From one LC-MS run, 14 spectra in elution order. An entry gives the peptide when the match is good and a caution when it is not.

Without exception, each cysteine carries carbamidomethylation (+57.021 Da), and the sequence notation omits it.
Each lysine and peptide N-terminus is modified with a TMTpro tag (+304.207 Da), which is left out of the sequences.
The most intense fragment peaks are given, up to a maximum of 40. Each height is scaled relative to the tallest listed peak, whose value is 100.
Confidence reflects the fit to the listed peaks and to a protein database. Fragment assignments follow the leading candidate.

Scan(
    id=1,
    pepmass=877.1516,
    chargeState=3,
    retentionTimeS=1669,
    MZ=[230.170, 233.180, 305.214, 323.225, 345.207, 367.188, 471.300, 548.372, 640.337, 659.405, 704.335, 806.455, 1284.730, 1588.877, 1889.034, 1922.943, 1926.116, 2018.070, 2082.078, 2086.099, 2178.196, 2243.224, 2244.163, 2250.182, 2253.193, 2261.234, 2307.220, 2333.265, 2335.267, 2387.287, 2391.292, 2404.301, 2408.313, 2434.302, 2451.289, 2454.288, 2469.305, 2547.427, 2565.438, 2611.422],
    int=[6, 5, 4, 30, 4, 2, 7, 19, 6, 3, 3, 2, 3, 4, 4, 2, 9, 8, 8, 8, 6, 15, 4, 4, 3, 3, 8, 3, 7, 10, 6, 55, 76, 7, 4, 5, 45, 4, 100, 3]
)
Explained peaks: nothing assigned
Top candidate: not identified

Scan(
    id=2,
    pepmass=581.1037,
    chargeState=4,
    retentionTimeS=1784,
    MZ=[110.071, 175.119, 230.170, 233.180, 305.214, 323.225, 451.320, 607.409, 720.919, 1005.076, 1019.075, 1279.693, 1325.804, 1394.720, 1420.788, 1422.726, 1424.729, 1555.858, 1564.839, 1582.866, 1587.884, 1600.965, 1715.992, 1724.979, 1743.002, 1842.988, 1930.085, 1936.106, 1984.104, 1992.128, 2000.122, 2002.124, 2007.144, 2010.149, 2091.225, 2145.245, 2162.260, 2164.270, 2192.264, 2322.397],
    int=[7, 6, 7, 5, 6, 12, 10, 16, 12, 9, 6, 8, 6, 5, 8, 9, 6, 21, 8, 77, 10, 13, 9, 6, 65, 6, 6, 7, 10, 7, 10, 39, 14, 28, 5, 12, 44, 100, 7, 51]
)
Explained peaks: nothing assigned
Top candidate: unassigned

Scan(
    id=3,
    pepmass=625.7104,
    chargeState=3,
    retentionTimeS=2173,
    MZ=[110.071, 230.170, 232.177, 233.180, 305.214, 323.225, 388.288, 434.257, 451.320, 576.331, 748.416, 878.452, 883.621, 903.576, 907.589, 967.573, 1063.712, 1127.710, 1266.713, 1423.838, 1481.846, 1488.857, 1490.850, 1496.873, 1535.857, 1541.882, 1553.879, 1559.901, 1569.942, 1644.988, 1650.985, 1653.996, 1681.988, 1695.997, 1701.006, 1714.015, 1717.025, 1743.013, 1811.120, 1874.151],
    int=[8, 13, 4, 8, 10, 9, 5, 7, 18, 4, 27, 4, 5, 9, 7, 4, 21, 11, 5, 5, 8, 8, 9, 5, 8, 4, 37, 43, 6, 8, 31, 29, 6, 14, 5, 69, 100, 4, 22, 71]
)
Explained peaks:
y1 +K: 451.320
y2 +K: 883.621
y4 +PM[Oxidation]: 1127.710
b4: 748.416
y4-64: 1063.712
whole tag: 305.214
Top candidate: SLQDPM[Oxidation]KK (confidence 0.45) or something else (confidence 0.55)

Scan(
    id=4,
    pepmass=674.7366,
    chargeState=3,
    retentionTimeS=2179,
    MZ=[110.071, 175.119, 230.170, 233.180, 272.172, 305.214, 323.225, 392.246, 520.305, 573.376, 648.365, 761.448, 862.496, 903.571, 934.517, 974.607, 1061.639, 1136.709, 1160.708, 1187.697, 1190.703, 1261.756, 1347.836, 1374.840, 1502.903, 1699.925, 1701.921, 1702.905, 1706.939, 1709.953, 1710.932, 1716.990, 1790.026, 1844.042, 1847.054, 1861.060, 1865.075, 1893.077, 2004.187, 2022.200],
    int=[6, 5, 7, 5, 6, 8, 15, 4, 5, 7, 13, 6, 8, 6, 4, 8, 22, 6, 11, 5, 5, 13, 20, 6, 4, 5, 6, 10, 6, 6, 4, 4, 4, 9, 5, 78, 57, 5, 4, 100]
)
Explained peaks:
y1 +R: 175.119
y2 +P: 272.172
y5 +AQK: 903.571
y6 +A: 974.607
y7 +S: 1061.639
y8 +V: 1160.708
y9 +T: 1261.756
y10 +L: 1374.840
y11 +Q: 1502.903
b1 +S: 392.246
b2 +Q: 520.305
b3 +Q: 648.365
b4 +L: 761.448
b5 +T: 862.496
prec: 2022.200
whole tag: 305.214
Top candidate: SQQLTVSAAQKPR (confidence 0.90)
Modifications: only the fixed ones; Formula: C75[13C]14H154N22[15N]4O26; Theoretical neutral mass: 2021.1879 Da; Cleavages seen: 10 of 12; Order not fixed by the main ion series: A9-K11

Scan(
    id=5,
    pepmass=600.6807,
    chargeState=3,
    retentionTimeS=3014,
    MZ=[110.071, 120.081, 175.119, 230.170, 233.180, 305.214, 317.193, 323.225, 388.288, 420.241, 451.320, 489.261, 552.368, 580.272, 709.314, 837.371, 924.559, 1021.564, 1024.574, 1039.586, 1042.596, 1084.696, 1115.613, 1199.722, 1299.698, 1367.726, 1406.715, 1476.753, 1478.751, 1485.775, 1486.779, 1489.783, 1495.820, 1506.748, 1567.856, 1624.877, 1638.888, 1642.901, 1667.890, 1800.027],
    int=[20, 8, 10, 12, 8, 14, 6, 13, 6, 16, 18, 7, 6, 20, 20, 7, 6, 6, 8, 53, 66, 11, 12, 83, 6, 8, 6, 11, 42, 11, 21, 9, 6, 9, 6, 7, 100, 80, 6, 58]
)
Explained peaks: nothing assigned
Top candidate: unassigned

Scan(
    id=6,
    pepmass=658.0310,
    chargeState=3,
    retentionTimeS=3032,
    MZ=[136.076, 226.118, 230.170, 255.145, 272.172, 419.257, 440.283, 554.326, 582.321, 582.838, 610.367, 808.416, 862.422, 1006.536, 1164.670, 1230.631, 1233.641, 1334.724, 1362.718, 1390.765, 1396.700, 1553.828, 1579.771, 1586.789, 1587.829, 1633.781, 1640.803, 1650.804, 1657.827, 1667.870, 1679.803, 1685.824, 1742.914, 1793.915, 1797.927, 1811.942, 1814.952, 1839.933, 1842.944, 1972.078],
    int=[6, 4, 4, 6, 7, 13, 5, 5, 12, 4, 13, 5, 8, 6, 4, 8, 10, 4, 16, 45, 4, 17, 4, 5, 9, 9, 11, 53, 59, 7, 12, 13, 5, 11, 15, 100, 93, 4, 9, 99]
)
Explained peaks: nothing assigned
Top candidate: none found

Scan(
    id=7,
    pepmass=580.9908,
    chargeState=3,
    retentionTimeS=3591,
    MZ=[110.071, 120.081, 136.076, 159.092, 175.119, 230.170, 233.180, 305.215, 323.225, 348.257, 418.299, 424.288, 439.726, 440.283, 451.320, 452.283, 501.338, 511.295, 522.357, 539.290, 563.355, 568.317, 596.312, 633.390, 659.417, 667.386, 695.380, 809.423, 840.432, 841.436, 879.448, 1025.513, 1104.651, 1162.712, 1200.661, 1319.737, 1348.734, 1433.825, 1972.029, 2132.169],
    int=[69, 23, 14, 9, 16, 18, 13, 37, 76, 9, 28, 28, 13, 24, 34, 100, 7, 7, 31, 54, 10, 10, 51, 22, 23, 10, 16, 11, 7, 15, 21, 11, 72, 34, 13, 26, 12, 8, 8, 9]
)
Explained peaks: nothing assigned
Top candidate: no peptide assigned

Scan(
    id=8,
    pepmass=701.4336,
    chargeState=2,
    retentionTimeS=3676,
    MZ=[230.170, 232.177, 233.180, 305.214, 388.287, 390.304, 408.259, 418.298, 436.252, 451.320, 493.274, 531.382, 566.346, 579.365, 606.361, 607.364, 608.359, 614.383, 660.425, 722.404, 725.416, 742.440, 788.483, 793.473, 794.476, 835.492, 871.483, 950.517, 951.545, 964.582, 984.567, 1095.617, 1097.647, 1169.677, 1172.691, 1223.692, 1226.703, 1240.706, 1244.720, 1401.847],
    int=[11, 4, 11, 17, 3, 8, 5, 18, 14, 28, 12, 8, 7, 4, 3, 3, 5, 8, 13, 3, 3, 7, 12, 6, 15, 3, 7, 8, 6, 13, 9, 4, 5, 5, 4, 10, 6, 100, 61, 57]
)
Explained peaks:
y1 +K: 451.320
y4 +GSF: 742.440
y5 +E: 871.483
y6 +I: 984.567
b1 +L: 418.298
b2 +I: 531.382
b3 +E: 660.425
b6 +GSF: 951.545
y4-17: 725.416
a1: 390.304
whole tag: 305.214
Top candidate: LIEGSFK (confidence 0.35) or something else (confidence 0.65)

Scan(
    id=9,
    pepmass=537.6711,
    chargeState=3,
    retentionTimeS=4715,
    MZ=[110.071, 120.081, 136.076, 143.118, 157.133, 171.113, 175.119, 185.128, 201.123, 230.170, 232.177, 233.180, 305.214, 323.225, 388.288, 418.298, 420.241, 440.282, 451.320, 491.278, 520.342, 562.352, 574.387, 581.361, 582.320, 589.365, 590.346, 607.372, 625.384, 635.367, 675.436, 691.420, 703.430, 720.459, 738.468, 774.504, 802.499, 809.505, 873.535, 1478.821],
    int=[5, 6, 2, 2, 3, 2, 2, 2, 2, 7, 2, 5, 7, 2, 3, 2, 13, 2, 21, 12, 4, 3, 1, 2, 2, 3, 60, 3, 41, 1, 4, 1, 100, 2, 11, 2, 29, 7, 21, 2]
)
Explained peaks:
y1 +K: 451.320
y4 +SLS: 738.468
b3 +SPT: 590.346
b4 +L: 703.430
b6 +GL: 873.535
y2-18: 520.342
y4-18: 720.459
a3: 562.352
a4: 675.436
int LG-28: 143.118
int LG: 171.113
int LS: 201.123
whole tag: 305.214
Top candidate: SPTLGLSLSK (confidence 0.40) or SPTLGLLSSK (confidence 0.20) or something else (confidence 0.40)

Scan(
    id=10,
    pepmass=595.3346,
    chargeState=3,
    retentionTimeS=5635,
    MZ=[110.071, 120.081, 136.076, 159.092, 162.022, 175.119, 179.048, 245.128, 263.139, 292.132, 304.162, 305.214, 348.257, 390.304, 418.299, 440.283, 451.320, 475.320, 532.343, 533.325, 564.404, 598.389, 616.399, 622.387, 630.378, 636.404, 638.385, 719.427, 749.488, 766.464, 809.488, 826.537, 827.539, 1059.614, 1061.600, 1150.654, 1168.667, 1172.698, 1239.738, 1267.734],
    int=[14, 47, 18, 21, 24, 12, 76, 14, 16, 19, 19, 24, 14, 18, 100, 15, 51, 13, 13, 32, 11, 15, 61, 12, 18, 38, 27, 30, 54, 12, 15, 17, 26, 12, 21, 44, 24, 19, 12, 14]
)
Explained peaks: nothing assigned
Top candidate: unassigned

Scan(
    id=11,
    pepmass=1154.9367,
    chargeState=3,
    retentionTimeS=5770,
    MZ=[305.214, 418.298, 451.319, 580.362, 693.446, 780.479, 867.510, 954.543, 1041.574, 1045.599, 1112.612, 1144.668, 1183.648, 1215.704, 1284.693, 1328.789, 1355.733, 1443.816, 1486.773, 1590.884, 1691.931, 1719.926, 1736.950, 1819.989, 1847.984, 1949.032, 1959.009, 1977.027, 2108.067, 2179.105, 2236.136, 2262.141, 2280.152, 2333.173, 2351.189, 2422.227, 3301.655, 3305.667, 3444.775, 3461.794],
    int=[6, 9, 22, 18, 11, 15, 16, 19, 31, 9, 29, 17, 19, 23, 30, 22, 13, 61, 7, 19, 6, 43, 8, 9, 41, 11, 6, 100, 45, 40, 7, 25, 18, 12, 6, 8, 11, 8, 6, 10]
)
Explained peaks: nothing assigned
Top candidate: unknown

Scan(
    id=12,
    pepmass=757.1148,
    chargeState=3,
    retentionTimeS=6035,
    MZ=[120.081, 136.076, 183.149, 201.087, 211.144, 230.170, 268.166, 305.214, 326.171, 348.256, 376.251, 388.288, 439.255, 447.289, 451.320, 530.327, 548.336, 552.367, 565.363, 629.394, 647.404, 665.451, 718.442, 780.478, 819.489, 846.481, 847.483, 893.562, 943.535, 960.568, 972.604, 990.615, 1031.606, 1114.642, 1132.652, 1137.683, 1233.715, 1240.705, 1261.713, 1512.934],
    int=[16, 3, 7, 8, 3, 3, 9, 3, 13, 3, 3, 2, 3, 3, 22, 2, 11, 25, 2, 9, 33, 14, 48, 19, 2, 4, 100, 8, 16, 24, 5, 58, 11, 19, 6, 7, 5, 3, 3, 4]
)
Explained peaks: nothing assigned
Top candidate: no confident match

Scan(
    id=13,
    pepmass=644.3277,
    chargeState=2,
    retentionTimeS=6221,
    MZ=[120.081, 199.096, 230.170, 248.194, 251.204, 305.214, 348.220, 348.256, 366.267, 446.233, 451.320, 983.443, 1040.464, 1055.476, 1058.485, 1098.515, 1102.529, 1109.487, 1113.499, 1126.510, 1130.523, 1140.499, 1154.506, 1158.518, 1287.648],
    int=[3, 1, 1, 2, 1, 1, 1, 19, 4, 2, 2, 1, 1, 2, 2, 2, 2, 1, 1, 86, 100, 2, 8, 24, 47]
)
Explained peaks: nothing assigned
Top candidate: no confident match

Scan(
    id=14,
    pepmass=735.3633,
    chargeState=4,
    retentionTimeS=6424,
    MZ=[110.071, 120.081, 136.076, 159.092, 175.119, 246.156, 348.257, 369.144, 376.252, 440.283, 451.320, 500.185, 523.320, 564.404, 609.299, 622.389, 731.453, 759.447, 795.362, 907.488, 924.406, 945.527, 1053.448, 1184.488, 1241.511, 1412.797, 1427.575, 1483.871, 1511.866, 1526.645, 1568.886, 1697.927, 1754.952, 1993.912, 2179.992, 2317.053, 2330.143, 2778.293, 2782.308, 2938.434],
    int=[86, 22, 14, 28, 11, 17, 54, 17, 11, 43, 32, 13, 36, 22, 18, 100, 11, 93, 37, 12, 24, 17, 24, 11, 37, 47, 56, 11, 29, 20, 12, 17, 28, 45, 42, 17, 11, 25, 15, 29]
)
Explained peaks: nothing assigned
Top candidate: not identified

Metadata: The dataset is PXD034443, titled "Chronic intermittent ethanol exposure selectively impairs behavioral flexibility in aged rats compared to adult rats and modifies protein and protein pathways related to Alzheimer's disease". The sample comes from Rattus norvegicus. Sample conditions: material: hippocampus; time: aged (70 weeks old at start); tmt mix: ethanol gavage and water gavage rats; fraction: 11. The digesting enzyme was trypsin. The peptides were measured on Q Exactive HF.